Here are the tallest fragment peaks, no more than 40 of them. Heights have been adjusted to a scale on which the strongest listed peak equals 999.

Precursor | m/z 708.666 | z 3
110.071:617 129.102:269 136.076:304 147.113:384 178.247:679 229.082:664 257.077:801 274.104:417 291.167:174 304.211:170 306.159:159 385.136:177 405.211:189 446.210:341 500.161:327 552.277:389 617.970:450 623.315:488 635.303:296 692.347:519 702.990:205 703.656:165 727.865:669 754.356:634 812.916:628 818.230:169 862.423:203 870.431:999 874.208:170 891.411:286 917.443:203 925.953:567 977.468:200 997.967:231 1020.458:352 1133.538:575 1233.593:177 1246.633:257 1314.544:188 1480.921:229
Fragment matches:
- y1 +K, 147.113
- y3 +GS, 291.167
- y4 +N, 405.211
- y5 +F, 552.277
- y6 +A, 623.315
- y7 +M, 754.356
- y8 +H, 891.411
- y8^2, 446.210
- y9 +E, 1020.458
- y10 +L, 1133.538
- y11 +L, 1246.633
- y12^2 +H, 692.347
- y13^2 +A, 727.865
- y15^2 +GL, 812.916
- y16^2 +D, 870.431
- b2 +(+26)-DD, 257.077
- b3 +Q, 385.136
- b4 +D, 500.161
- y1-18, 129.102
- y17-17^2, 925.953
- a2, 229.082
- parent-17^3, 702.990
- imm(H), 110.071
Call: (+26)-DDQDGLAHLLEHMAFNGSK
Conf.: 0.80
Runners-up: none of these (0.20)
Observed mass: 2122.976 Da

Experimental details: Sample source (organism): Prevotella intermedia ATCC 25611 = DSM 20706. Conditions of this sample: strain: ATCC 25611. Digest: trypsin. These spectra were measured on Orbitrap Fusion Lumos.